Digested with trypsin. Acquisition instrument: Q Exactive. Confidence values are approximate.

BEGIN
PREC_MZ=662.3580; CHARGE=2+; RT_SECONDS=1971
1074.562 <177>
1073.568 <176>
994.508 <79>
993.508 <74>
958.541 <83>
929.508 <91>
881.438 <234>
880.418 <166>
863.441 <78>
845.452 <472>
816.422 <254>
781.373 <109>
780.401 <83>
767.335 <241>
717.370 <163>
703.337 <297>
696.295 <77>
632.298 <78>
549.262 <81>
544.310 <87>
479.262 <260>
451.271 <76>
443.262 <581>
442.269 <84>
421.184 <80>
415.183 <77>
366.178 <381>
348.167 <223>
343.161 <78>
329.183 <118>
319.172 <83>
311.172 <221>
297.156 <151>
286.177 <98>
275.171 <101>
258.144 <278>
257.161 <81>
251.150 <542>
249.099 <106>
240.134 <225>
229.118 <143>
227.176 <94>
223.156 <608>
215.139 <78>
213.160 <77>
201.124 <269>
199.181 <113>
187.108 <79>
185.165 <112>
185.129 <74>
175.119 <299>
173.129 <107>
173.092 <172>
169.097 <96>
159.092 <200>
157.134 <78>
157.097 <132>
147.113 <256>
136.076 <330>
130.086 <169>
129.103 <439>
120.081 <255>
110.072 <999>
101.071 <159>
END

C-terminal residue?
That is lysine (K).

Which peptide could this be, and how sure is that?
* HLDLPGFTPAQK | 99%

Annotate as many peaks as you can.
147.113: y1 | 275.171: y2 | 443.262: y4 | 544.310: y5 | 845.452: y8 | 958.541: y9 | 1073.568: y10 | 251.150: b2 | 366.178: b3 | 479.262: b4 | 780.401: b7 | 129.103: y1-H2O | 130.086: y1-NH3 | 257.161: y2-H2O | 258.144: y2-NH3 | 329.183: y3-NH3 | 348.167: b3-H2O | 863.441: b8-H2O | 223.156: a2 | 169.097: internal PA | 201.124: internal LD-CO | 229.118: internal LD | 297.156: internal PAQ | 101.071: imm. Q | 110.072: imm. H | 120.081: imm. F | 1074.562: y10 iso1

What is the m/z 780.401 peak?
The peak at m/z 780.401 comes from b7, that is, the first 7 residues (HLDLPGF), charge 1+.

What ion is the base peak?
Ion imm. H is the peak at m/z 110.072: the immonium ion of histidine.

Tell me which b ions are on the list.
b2, b3, b4 and b7.

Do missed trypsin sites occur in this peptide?
There are none.